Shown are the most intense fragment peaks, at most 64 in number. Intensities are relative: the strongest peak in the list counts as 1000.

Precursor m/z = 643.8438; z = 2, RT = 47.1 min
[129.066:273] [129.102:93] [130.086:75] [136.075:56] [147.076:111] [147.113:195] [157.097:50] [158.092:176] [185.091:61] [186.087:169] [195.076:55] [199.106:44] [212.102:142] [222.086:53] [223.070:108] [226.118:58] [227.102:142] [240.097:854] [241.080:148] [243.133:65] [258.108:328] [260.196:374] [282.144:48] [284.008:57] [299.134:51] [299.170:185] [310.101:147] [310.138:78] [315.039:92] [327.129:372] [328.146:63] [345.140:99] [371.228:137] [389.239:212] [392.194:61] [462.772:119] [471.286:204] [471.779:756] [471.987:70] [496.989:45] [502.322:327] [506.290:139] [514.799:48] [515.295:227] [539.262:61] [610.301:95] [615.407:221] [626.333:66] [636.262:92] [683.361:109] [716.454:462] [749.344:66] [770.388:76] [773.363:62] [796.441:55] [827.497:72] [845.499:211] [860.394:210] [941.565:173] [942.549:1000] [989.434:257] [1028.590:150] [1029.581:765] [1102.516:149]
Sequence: EQSPQ(deam)TLLELK (prob. 99%)
Molecular formula: C56H95N13O21
Matched intensity: 66%
Bonds covered: 9 of 10
From protein: Protein phosphatase 1 regulatory inhibitor subunit 16B (PPP1R16B, Q96T49)
Protein's organism: Homo sapiens
Measured neutral mass: 1285.673 Da
Peaks accounted for:
m/z 147.113: y1
m/z 260.196: y2
m/z 389.239: y3
m/z 502.322: y4
m/z 615.407: y5
m/z 716.454: y6
m/z 845.499: y7
m/z 942.549: y8
m/z 471.779: y8 2+
m/z 1029.581: y9
m/z 515.295: y9 2+
m/z 258.108: b2
m/z 345.140: b3
m/z 129.102: y1-H2O
m/z 130.086: y1-NH3
m/z 371.228: y3-H2O
m/z 462.772: y8-H2O 2+
m/z 506.290: y9-H2O 2+
m/z 240.097: b2-H2O
m/z 241.080: b2-NH3
m/z 327.129: b3-H2O
m/z 157.097: int SP-CO
m/z 185.091: int SP
m/z 199.106: int PQ(deam)-CO
m/z 227.102: int PQ(deam)
m/z 243.133: int LE
m/z 683.361: int PQ(deam)TLLE

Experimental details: The sample derives from Homo sapiens. The enzyme used for digestion was trypsin. Which fragmentation method? HCD.